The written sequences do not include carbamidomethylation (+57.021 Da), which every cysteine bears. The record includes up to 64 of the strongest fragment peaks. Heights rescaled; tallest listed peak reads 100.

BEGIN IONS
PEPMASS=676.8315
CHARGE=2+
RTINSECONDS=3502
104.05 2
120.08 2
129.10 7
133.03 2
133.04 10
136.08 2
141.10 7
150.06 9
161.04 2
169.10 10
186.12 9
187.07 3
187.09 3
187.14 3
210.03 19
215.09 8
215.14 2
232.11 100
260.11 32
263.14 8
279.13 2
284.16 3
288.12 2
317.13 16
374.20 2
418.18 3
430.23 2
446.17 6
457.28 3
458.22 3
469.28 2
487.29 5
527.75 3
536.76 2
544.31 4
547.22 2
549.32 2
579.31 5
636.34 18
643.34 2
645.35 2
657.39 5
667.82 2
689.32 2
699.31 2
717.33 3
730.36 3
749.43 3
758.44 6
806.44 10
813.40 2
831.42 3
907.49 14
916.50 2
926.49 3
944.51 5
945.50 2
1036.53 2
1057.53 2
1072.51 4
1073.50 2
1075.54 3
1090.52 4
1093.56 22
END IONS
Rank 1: CVGETGIGKSTLM 0.50; or CVGETGLGKSTLM 0.50
Precursor neutral mass: 1351.648 Da
Identified fragments, assuming the first: 104.05 (immonium M) | 133.04 (a1) | 150.06 (y1) | 186.12 (internal GK) | 187.07 (internal GE) | 187.14 (internal TL-CO) | 215.14 (internal TL) | 232.11 (a2) | 260.11 (b2) | 263.14 (y2) | 288.12 (internal GET) | 317.13 (b3) | 374.20 (internal GKST) | 418.18 (a4) | 446.17 (b4) | 536.76 (b11-H2O(2+)) | 547.22 (b5) | 579.31 (y5) | 636.34 (y6) | 667.82 (p-H2O(2+)) | 689.32 (a7) | 699.31 (b7-H2O) | 717.33 (b7) | 749.43 (y7) | 806.44 (y8) | 907.49 (y9) | 1036.53 (y10) | 1072.51 (b11-H2O) | 1073.50 (b11-NH3) | 1075.54 (y11-H2O) | 1090.52 (b11) | 1093.56 (y11)

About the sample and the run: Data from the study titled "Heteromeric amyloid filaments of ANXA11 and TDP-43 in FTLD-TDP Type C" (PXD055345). Material from Homo sapiens was analysed. Conditions of this sample: material: prefrontal cortex, sarkosyl-insoluble filament extract; clinical group: FTLD-TDP type C; extract: sarkosyl-insoluble, chymotrypsin digest; fraction: 2. Enzymatic digestion was performed using chymotrypsin. The spectra come from Q Exactive Plus, and fragmentation was by HCD.